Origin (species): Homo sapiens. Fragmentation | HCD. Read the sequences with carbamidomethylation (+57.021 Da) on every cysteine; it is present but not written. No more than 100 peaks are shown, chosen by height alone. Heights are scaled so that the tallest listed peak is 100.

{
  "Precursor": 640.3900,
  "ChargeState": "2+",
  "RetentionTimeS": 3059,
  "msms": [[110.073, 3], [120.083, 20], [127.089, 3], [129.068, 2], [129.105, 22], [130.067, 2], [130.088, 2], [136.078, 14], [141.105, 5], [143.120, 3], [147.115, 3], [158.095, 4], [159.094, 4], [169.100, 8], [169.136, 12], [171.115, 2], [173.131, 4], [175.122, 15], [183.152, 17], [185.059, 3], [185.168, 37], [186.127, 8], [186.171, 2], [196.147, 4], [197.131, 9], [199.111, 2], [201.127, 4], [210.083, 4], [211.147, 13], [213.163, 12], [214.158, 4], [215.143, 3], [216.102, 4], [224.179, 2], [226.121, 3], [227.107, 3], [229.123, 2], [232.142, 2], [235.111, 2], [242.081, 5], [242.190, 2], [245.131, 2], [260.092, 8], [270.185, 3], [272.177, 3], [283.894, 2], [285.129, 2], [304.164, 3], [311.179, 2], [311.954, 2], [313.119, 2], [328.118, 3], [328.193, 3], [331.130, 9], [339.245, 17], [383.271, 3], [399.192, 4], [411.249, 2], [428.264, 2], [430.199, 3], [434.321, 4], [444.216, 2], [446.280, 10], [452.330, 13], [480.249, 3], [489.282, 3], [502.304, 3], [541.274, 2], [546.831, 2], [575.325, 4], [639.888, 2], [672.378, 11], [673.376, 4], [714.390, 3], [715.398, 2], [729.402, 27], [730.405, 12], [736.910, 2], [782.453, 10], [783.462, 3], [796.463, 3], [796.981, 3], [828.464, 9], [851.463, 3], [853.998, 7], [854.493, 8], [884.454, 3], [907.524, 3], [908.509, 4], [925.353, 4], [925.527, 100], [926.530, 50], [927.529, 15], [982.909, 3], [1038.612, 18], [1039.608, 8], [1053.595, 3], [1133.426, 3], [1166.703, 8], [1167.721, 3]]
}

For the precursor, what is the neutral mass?
1278.765 Da, which is the difference m/z − 1.00728 multiplied by 2.

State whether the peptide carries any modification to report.
No, none.

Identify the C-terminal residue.
Arginine (R).

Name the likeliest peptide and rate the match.
IKIPVGPETLGR (90%)

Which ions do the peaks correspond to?
175.122  y(1)
232.142  y(2)
446.280  y(4)
575.325  y(5)
672.378  y(6)
729.402  y(7)
828.464  y(8)
925.527  y(9)
1038.612  y(10)
1166.703  y(11)
242.190  b(2)
452.330  b(4)
158.095  y(1)-NH3
428.264  y(4)-H2O
224.179  b(2)-H2O
434.321  b(4)-H2O
339.245  int. KIP
673.376  y(6) 13C
730.405  y(7) 13C
926.530  y(9) 13C
927.529  y(9) 13C2
1039.608  y(10) 13C

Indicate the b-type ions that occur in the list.
b2 and b4.